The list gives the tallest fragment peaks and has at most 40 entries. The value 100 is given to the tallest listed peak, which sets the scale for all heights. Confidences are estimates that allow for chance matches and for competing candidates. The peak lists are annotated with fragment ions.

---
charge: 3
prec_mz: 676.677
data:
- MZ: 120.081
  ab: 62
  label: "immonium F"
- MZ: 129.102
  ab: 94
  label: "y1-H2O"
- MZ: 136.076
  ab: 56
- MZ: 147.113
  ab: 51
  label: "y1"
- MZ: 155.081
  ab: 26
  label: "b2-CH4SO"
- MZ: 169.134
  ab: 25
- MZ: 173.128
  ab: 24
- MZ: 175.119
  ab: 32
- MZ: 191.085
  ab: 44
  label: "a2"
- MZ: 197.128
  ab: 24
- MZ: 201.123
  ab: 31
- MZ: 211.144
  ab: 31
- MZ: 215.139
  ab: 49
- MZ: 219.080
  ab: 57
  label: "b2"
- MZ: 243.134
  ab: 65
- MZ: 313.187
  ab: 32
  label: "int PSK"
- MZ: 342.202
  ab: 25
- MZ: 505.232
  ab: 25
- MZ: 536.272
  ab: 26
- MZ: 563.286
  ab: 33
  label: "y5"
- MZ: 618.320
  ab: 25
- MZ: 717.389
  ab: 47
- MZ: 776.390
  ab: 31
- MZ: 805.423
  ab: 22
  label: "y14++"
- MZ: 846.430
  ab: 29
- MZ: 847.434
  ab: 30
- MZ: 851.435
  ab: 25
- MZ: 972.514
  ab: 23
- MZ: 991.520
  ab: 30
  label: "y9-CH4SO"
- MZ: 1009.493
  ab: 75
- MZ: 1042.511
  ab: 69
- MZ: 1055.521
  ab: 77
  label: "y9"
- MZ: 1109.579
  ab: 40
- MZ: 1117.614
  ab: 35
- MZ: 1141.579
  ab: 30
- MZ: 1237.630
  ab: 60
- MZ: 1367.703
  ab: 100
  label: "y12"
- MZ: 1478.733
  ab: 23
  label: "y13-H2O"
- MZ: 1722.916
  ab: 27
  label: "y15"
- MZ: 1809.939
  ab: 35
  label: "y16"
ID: M(+15.99)ASILEPSKPTFFPAM(+15.99)TK [probable]
Mods: oxidation on M1 and oxidation on M16
Explained intensity: 43%
Backbone bonds with an ion: 7 of 17
Precursor neutral mass: 2027.009 Da
Order taken from the database: M1-A2, L5-E6, P7-K9, P10-F13, P14-T17

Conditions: The biological source of the sample is Nicotiana benthamiana. The peptides result from digestion with trypsin. Peaks come from MaxQuant's processed lists, in which most multiply charged fragments are given as 1+.